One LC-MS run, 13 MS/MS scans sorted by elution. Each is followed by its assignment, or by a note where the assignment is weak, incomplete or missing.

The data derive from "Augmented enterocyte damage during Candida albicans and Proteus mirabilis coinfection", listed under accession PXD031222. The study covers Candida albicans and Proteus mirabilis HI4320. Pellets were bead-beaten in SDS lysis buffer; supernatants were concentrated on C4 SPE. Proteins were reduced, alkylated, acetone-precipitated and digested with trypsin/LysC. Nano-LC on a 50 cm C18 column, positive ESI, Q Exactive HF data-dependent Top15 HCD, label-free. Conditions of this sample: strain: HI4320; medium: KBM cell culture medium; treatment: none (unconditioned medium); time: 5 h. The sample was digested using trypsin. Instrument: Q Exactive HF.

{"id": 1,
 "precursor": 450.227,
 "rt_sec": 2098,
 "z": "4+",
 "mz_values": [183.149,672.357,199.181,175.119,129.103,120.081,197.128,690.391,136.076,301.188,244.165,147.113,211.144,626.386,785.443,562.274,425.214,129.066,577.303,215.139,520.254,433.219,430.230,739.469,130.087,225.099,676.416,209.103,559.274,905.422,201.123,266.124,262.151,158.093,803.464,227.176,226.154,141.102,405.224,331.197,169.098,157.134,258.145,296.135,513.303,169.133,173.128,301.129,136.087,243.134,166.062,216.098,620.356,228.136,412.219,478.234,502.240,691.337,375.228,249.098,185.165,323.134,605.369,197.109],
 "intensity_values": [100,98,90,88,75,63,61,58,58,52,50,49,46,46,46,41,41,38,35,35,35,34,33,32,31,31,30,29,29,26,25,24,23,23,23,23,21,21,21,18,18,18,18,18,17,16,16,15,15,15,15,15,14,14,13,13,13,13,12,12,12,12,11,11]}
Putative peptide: EIAHSLEISQQHYSR (probable)
Fragment ions: 136.076 -> imm Y, 158.093 -> y1-NH3+, 175.119 -> y1+, 215.139 -> a2+, 243.134 -> b2+, 262.151 -> y2+, 296.135 -> internal AHS, 425.214 -> y3+, 433.219 -> b4-H2O+, 520.254 -> b5-H2O+, 562.274 -> y4+, 905.422 -> y7+
Probable co-eluting peptide: ILIEEGPK (2+), giving 147.113 -> y1+, 227.176 -> b2+, 244.165 -> y2+, 301.188 -> y3+, 430.230 -> y4+, 559.274 -> y5+, 672.357 -> y6+, 785.443 -> y7+

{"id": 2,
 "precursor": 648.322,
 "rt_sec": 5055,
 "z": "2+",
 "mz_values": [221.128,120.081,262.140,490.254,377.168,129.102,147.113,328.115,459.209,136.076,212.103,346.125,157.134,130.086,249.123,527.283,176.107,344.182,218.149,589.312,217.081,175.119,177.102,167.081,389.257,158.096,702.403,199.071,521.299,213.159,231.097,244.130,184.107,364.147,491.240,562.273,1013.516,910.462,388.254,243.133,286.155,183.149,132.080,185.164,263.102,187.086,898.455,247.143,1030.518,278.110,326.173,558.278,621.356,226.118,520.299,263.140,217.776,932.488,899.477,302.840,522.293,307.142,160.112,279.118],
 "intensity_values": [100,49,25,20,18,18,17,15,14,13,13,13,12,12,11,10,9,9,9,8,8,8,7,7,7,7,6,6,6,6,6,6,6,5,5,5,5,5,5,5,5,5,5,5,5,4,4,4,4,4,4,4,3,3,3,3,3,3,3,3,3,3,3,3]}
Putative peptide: TFDTELVLDDK (secure)
Fragment ions: 120.081 -> imm F, 129.102 -> y1-H2O+, 130.086 -> y1-NH3+, 147.113 -> y1+, 185.164 -> internal LV-CO, 199.071 -> internal DT-H2O, 213.159 -> internal LV, 217.081 -> internal DT, 221.128 -> a2+, 231.097 -> internal TE, 243.133 -> internal EL, 244.130 -> y2-H2O+, 249.123 -> b2+, 262.140 -> y2+, 263.102 -> internal FD, 286.155 -> y5-H2O++, 326.173 -> internal TEL-H2O, 328.115 -> internal DTE-H2O, 344.182 -> internal TEL, 346.125 -> internal DTE, 364.147 -> b3+, 377.168 -> y3+, 459.209 -> internal DTEL, 490.254 -> y4+, 589.312 -> y5+, 702.403 -> y6+, 932.488 -> y8+

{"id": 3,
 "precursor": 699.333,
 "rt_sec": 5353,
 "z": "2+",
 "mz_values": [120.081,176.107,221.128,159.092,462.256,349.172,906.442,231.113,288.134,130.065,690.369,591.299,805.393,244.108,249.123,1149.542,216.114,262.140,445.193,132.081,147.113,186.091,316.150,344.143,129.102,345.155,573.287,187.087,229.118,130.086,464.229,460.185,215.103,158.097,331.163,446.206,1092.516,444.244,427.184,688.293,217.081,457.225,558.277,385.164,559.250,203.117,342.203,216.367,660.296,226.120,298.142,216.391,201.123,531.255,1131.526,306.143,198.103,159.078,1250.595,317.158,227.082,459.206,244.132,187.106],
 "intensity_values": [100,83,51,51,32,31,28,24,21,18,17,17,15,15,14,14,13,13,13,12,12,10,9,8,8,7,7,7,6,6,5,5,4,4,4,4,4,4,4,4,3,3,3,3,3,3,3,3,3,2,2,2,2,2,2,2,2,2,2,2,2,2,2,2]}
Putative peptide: FTGWTDVELSDK (secure)
Fragment ions: 120.081 -> imm F, 129.102 -> y1-H2O+, 130.086 -> y1-NH3+, 147.113 -> y1+, 159.078 -> internal TG, 159.092 -> imm W, 187.106 -> internal DV-CO, 201.123 -> internal LS, 215.103 -> internal DV, 216.114 -> internal GW-CO, 217.081 -> internal TD, 221.128 -> a2+, 229.118 -> internal VE, 231.113 -> b2-H2O+, 244.108 -> internal GW, 244.132 -> y2-H2O+, 249.123 -> b2+, 262.140 -> y2+, 288.134 -> b3-H2O+, 298.142 -> internal TDV-H2O, 306.143 -> b3+, 316.150 -> internal TDV, 331.163 -> y3-H2O+, 342.203 -> internal VEL, 344.143 -> internal DVE, 345.155 -> internal TGW, 349.172 -> y3+, 444.244 -> y4-H2O+, 445.193 -> internal TDVE, 446.206 -> internal TGWT, 460.185 -> internal GWTD, 462.256 -> y4+, 573.287 -> y5-H2O+, 591.299 -> y5+, 690.369 -> y6+, 805.393 -> y7+, 906.442 -> y8+, 1092.516 -> y9+, 1131.526 -> y10-H2O+, 1149.542 -> y10+, 1250.595 -> y11+

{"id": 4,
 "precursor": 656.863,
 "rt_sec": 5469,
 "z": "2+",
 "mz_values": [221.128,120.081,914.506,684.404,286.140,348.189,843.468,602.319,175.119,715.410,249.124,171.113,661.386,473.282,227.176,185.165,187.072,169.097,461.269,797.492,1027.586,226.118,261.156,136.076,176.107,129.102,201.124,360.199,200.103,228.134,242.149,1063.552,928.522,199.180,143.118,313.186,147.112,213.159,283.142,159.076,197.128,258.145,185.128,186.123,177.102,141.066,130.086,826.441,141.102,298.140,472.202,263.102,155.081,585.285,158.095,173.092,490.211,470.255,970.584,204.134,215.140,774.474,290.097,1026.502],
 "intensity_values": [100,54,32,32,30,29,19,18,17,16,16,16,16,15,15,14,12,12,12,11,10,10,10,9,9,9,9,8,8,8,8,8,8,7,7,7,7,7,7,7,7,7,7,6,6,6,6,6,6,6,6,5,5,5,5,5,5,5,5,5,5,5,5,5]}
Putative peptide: ADVLAQIEIANR (secure)
Fragment ions: 158.095 -> y1-NH3+, 159.076 -> a2+, 175.119 -> y1+, 187.072 -> b2+, 258.145 -> a3+, 286.140 -> b3+, 313.186 -> internal LAQ, 360.199 -> y3+, 470.255 -> b5+, 473.282 -> y4+, 602.319 -> y5+, 715.410 -> y6+, 826.441 -> y7-NH3+, 843.468 -> y7+, 914.506 -> y8+, 1027.586 -> y9+
Probable co-eluting peptide: TFSSDISLISGGK (2+), giving 147.112 -> y1+, 204.134 -> y2+, 249.124 -> b2+, 261.156 -> y3+, 348.189 -> y4+, 461.269 -> y5+, 661.386 -> y7+, 774.474 -> y8+

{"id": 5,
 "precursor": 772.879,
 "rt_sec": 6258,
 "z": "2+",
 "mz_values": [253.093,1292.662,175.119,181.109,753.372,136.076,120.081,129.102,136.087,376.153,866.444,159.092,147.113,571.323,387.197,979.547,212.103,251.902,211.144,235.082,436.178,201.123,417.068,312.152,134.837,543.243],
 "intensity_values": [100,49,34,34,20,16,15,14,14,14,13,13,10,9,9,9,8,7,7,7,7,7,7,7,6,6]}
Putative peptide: HDPSELISAAWYR (probable)
Fragment ions: 136.076 -> imm Y, 159.092 -> imm W, 175.119 -> y1+, 201.123 -> internal IS, 235.082 -> b2-H2O+, 253.093 -> b2+, 753.372 -> y6+, 866.444 -> y7+, 979.547 -> y8+, 1292.662 -> y11+

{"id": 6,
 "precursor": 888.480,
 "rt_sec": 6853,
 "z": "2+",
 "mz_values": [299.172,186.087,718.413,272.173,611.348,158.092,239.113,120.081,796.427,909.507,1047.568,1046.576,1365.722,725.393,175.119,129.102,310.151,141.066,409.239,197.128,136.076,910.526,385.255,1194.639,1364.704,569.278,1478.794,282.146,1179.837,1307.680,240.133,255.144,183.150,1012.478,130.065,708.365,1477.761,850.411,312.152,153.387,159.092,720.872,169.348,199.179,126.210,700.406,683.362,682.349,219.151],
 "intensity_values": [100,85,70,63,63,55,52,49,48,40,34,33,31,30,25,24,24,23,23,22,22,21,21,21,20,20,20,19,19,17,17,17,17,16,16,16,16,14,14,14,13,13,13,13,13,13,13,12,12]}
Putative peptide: NAILGNFHLANPEIPR (secure)
Fragment ions: 120.081 -> imm F, 158.092 -> a2+, 175.119 -> y1+, 186.087 -> b2+, 255.144 -> y2-NH3+, 272.173 -> y2+, 282.146 -> b3-NH3+, 299.172 -> b3+, 385.255 -> y3+, 611.348 -> y5+, 708.365 -> y6-NH3+, 725.393 -> y6+, 796.427 -> y7+, 850.411 -> b8-NH3+, 909.507 -> y8+, 1046.576 -> y9+, 1307.680 -> y11+, 1364.704 -> y12+, 1477.761 -> y13+

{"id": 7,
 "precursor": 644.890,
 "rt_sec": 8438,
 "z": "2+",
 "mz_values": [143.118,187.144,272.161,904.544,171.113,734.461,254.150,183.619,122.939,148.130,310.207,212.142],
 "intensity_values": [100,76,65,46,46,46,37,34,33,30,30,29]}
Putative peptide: GITLLTLDTITK (probable)
Fragment ions: 143.118 -> a2+, 171.113 -> b2+, 254.150 -> b3-H2O+, 272.161 -> b3+, 904.544 -> y8+

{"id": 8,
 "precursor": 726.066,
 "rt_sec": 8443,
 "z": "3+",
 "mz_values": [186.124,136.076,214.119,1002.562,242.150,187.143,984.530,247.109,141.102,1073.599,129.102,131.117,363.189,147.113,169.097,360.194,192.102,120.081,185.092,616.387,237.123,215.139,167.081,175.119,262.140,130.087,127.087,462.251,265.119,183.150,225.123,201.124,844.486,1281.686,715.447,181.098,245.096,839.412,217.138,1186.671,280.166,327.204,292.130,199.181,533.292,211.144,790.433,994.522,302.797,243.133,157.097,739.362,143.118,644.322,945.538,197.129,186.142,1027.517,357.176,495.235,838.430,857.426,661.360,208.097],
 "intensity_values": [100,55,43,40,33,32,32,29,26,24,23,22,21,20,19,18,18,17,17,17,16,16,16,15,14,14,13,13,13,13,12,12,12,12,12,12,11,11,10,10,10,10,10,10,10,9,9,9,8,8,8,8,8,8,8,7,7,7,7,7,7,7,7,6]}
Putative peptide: LQLENSPLPSLPPHYMLVK (probable)
Fragment ions: 129.102 -> y1-H2O+, 130.087 -> y1-NH3+, 136.076 -> imm Y, 147.113 -> y1+, 225.123 -> b2-NH3+, 242.150 -> b2+, 790.433 -> y6+, 984.530 -> y8+, 1281.686 -> y11+
Probable co-eluting peptide: NVIISGFHDSIGIYQAVTDK (3+), giving 214.119 -> b2+, 262.140 -> y2+, 327.204 -> b3+, 363.189 -> y3+, 533.292 -> y5+, 994.522 -> y9+

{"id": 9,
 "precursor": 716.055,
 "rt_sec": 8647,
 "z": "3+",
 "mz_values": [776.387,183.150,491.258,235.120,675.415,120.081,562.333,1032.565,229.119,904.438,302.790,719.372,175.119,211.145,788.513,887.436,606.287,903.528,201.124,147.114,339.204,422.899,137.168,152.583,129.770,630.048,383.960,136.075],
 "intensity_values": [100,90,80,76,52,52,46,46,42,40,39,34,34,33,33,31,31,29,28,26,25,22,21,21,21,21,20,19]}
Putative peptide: HPTLLILDEPLQGLDTTNR (secure)
Fragment ions: 175.119 -> y1+, 183.150 -> internal PL-CO, 201.124 -> internal LD-CO, 211.145 -> internal PL, 229.119 -> internal LD, 235.120 -> b2+, 339.204 -> internal PLQ, 491.258 -> y4+, 562.333 -> b5+, 606.287 -> y5+, 675.415 -> b6+, 719.372 -> y6+, 776.387 -> y7+, 788.513 -> b7+, 887.436 -> y8-NH3+, 903.528 -> b8+, 904.438 -> y8+, 1032.565 -> b9+

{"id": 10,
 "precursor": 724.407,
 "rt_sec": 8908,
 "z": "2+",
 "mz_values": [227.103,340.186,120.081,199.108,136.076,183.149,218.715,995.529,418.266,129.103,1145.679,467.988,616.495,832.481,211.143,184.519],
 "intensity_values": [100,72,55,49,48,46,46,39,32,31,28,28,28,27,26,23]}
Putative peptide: IPELYVDLSSIAK (probable)
Fragment ions: 129.103 -> y1-H2O+, 136.076 -> imm Y, 183.149 -> a2+, 199.108 -> internal PE-CO, 211.143 -> b2+, 227.103 -> internal PE, 340.186 -> b3+, 418.266 -> y4+, 832.481 -> y8+, 995.529 -> y9+

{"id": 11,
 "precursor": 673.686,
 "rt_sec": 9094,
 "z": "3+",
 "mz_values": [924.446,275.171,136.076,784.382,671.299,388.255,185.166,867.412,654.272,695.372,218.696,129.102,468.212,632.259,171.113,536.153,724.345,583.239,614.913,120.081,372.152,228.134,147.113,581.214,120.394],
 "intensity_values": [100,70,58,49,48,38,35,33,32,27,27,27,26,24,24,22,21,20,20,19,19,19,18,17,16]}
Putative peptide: QNELDALVVIGGDGSYLGAK (probable)
Fragment ions: 129.102 -> y1-H2O+, 136.076 -> imm Y, 147.113 -> y1+, 171.113 -> internal IG, 228.134 -> internal IGG, 275.171 -> y3+, 372.152 -> b3+, 388.255 -> y4+, 468.212 -> b4-NH3+, 583.239 -> b5-NH3+, 654.272 -> b6-NH3+, 671.299 -> b6+, 695.372 -> y7+, 784.382 -> b7+, 867.412 -> y9+, 924.446 -> y10+

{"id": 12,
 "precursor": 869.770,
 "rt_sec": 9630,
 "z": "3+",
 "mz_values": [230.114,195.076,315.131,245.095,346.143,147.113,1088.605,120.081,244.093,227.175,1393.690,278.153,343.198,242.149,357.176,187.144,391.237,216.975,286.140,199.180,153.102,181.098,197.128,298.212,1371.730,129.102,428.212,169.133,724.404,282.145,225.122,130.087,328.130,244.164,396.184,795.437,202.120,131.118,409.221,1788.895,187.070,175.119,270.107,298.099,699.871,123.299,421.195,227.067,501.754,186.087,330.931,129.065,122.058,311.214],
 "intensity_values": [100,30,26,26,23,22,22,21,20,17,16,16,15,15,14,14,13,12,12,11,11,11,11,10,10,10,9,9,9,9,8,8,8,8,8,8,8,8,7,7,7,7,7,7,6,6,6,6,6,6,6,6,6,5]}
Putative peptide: TQLQDAVPM(+15.99)TLGQEFHAFSVLMK (probable)
Fragment ions: 120.081 -> imm F, 129.102 -> y1-H2O+, 130.087 -> y1-NH3+, 147.113 -> y1+, 202.120 -> a2+, 230.114 -> b2+, 278.153 -> y2+, 286.140 -> internal DAV, 315.131 -> internal QDA, 328.130 -> internal PM(+15.99)T-H2O, 343.198 -> b3+, 346.143 -> internal PM(+15.99)T, 357.176 -> internal LQD, 391.237 -> y3+, 428.212 -> internal LQDA, 724.404 -> y6+, 795.437 -> y7+, 1393.690 -> y12+
Probable co-eluting peptide: IIAAPADPILGLADSFR (2+), giving 175.119 -> y1+, 227.175 -> b2+, 298.212 -> b3+, 409.221 -> y3+, 1088.605 -> y10+, 1371.730 -> y13+

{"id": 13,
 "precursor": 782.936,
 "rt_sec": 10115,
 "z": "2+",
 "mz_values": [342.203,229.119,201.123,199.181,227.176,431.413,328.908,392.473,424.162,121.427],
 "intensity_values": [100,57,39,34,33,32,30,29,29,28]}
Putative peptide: LDLLIVQDIFM(+15.99)TK (uncertain)
Fragment ions: 199.181 -> internal LL-CO, 201.123 -> a2+, 227.176 -> internal LL, 229.119 -> b2+, 342.203 -> b3+